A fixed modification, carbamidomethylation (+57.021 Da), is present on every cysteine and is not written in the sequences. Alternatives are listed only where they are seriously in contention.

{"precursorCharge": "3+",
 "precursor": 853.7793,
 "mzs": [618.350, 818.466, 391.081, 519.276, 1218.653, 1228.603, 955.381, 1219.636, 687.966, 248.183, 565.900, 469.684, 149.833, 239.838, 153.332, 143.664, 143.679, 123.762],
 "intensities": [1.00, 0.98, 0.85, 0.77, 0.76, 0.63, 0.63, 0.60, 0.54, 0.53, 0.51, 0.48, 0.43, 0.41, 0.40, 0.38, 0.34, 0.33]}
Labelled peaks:
519.276,y5
618.350,y6
818.466,y8
1218.653,y12
1228.603,b11
Matches:
- VADKPLTEDQMIGETLSIVLGDSK 60%

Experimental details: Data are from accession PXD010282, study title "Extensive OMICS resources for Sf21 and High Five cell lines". Organisms in this study: Spodoptera frugiperda and Trichoplusia ni. Conditions of this sample: strain: High Five; material: cells; extract: tryptic peptides, high pH reversed-phase prefractionated; method: MaxQuant Andromeda peak list, HCD FTMS. Proteins were digested with trypsin. Fragment m/z values are singly charged equivalents where a charge could be assigned, and as recorded otherwise.